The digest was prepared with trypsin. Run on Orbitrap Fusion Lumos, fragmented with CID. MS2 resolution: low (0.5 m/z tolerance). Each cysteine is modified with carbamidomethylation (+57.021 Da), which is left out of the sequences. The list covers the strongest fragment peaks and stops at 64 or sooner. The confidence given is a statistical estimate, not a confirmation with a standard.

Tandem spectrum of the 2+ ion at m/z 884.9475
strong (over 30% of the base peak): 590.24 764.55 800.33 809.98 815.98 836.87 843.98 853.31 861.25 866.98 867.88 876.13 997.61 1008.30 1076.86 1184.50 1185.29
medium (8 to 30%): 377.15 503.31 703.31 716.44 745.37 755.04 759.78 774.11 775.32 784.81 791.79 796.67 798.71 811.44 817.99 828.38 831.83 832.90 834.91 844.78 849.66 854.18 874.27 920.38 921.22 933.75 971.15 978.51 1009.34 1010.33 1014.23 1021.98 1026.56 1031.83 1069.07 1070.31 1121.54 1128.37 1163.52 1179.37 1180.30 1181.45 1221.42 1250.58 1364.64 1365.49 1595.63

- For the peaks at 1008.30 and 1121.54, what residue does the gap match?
  The spacing comes out at 113.24. That corresponds to leucine or isoleucine (L/I), residue mass 113.08.

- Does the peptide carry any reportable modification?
  Yes. Modification entry: oxidation on M8.

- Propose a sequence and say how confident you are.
  GLAYNEIM[Oxidation]SALSNTLR
Confidence: 0.99

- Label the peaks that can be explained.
  a4 = 377.15, y4 = 503.31, y5 = 590.24, y6 = 703.31, y13²⁺ = 764.55, y14²⁺ = 800.33, y8 = 861.25, prec-H2O²⁺ = 876.13, y9 = 1008.30, y10 = 1121.54, b11 = 1179.37, y11 = 1250.58, y12 = 1364.64, y12 iso1 = 1365.49

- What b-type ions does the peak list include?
  b11.

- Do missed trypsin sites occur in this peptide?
  No, none.

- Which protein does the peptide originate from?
  Uncharacterized protein (PMACD_LOCUS7895, A0A821SMJ2, Pieris macdunnoughi), residues 174 to 189.

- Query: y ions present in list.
  y4, y5, y6, y8, y9, y10, y11, y12, y13 and y14.